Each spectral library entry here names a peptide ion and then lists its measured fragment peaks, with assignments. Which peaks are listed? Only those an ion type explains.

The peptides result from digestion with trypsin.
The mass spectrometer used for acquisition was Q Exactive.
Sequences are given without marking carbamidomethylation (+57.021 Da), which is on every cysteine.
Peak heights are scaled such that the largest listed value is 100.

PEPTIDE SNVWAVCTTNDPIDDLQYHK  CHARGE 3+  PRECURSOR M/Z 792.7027
171.113 3 internal-AV
174.087 3 a2
185.056 8 b2-NH3
202.082 62 b2
234.091 3 internal-CT-CO
244.075 1 internal-CT-H2O
258.124 11 internal-WA
258.160 2 internal-VW-CO
260.107 3 internal-VC
262.085 5 internal-CT
266.161 5 y2-H2O
273.156 3 a3
284.172 8 y2
286.155 5 internal-VW
301.130 5 internal-YH
301.151 19 b3
331.125 3 internal-TND
331.144 2 internal-AVC
357.194 6 internal-VWA
432.173 3 internal-TTND
441.198 5 internal-DPID
447.235 9 y3
459.233 4 a4
470.204 3 b4-NH3
472.204 1 internal-DDLQ
487.230 6 b4
541.246 2 b5-NH3
558.267 8 b5
575.295 5 y4
682.340 4 internal-PIDDLQ
688.376 12 y5
803.406 13 y6
860.386 1 y14++
1031.519 6 y8
1128.571 100 y9
1243.596 12 y10
1357.634 12 y11
1441.671 2 y12-NH3
1542.712 1 y13-NH3
1559.734 7 y13
1719.762 2 y14
1818.824 3 y15
Match confidence: 99%

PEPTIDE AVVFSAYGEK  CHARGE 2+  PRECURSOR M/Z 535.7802
84.044 2 imm E-H2O
84.081 6 imm K-NH3
120.081 44 imm F
129.102 12 y1-H2O
130.087 6 y1-NH3
136.076 9 imm Y
143.118 100 a2
147.113 16 y1
171.113 63 b2
207.113 1 internal-FS-CO
217.097 3 internal-FS-H2O
219.149 20 internal-VF-CO
221.093 2 internal-YG
235.108 4 internal-FS
247.144 7 internal-VF
258.145 6 y2-H2O
270.182 9 b3
276.156 4 y2
288.134 7 internal-FSA-H2O
306.145 4 internal-FSA
315.166 2 y3-H2O
322.140 5 internal-SAY
333.177 37 y3
350.135 5 internal-YGE
379.162 3 internal-SAYG
405.214 1 internal-VFSA
421.174 1 internal-AYGE
469.208 2 internal-FSAY
478.228 2 y4-H2O
496.240 40 y4
567.277 24 y5
636.298 2 y6-H2O
654.310 68 y6
783.367 10 y7-H2O
801.377 80 y7
882.437 2 y8-H2O
900.448 52 y8
Match confidence: 99%

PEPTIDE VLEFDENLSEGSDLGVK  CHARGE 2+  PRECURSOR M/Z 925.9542
129.102 9 y1-H2O
130.086 5 y1-NH3
147.113 11 y1
185.165 47 a2
201.123 5 internal-LS
213.160 47 b2
215.139 8 internal-LE-CO
217.082 3 internal-SE
228.135 2 internal-NL
229.119 2 internal-DL
243.134 12 internal-LE
244.093 3 internal-EN
245.077 8 internal-DE
246.182 3 y2
249.124 6 internal-EF-CO
259.108 3 internal-EF-H2O
263.103 3 internal-FD
277.119 2 internal-EF
303.203 14 y3
342.203 18 b3
359.120 3 internal-DEN
374.136 9 internal-EFD-H2O
390.202 3 internal-LEF
392.146 6 internal-EFD
416.288 28 y4
505.230 3 internal-LEFD
506.189 4 internal-FDEN
531.315 8 y5
586.285 2 b5-H2O
618.349 5 y6
675.368 39 y7
786.401 3 y8-H2O
804.410 33 y8
891.442 100 y9
1004.525 37 y10
1118.565 30 y11
1229.601 5 y12-H2O
1247.613 27 y12
1362.640 40 y13
1638.750 28 y15
Match confidence: 99%

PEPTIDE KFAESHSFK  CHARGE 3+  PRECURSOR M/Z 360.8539
84.045 4 imm E-H2O
84.081 100 imm K-NH3
101.108 1 a1
102.055 5 imm E
110.072 28 imm H
120.081 56 imm F
129.103 33 y1-H2O
130.086 12 y1-NH3
147.113 12 y1
259.640 2 y4++
276.171 2 b2
294.120 2 internal-SHS-H2O
294.181 2 y2
312.130 2 internal-SHS
330.181 1 b3-NH3
358.671 3 y6-H2O++
381.214 9 y3
394.191 1 b7++
425.178 2 internal-AESH
441.172 1 internal-ESHS
500.261 1 y4-H2O
518.273 5 y4
563.284 1 b5
605.305 10 y5
683.313 3 b6-NH3
716.338 4 y6-H2O
734.347 15 y6
769.361 3 b7-H2O
787.372 4 b7
805.384 20 y7
Match confidence: 99%